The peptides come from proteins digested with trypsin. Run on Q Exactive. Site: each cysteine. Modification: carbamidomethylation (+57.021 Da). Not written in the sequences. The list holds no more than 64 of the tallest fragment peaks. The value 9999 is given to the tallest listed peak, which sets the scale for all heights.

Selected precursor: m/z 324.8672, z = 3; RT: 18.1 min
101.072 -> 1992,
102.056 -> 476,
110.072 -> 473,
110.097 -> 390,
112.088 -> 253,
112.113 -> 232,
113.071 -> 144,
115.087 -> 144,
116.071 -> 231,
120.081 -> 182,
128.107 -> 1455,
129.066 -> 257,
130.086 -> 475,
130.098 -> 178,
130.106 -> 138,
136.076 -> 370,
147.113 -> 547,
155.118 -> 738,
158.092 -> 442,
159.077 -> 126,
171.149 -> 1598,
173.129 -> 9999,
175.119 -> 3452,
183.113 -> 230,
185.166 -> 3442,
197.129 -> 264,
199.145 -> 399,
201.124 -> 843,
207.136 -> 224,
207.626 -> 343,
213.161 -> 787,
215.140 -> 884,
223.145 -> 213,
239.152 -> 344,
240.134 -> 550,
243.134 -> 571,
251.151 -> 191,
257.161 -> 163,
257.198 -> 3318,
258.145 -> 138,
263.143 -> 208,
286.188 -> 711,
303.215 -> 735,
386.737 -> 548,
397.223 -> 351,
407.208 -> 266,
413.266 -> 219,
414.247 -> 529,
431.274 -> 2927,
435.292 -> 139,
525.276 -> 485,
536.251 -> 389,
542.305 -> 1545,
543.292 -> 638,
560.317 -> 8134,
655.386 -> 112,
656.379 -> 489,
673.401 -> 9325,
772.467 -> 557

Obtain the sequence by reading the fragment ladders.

Since the precursor at m/z 324.8672 has charge 3+, its neutral mass is 971.580 Da.

y ladder (C-terminus first), start = water + proton (19.018):
y1 175.119: +156.101 = R
y2 303.215: +128.096 = K
y3 431.274: +128.059 = Q
y4 560.317: +129.043 = E
y5 673.401: +113.084 = L/I
y6 772.467: +99.066 = V
Last y ion to MH+: 200.12 = a gap (could be L/I + S, or T + V, in either order)

Together the steps give <200.12>VLEQKR, with each open stretch written as its mass. Any L could be I.

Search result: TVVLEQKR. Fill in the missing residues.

- TV: calculated 200.116, observed 200.12
Peptide mass: 971.576 Da (calculated).

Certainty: 99%
Labelled peaks: 101.07 Imm-Q | 102.06 Imm-E | 112.09 Imm-R-NH3 | 158.09 y(1)-NH3 | 171.15 int(VV-CO) | 173.13 a(2) | 175.12 y(1) | 183.11 b(2)-H2O | 185.17 int(VL-CO) | 199.15 int(VV) | 201.12 b(2) | 207.63 y(3)-NH3^2+ | 213.16 int(VL) | 215.14 int(LE-CO) | 243.13 int(LE) | 257.16 int(QK) | 286.19 y(2)-NH3 | 303.22 y(2) | 386.74 y(6)^2+ | 413.27 y(3)-H2O | 414.25 y(3)-NH3 | 431.27 y(3) | 542.31 y(4)-H2O | 543.29 y(4)-NH3 | 560.32 y(4) | 655.39 y(5)-H2O | 656.38 y(5)-NH3 | 673.40 y(5) | 772.47 y(6)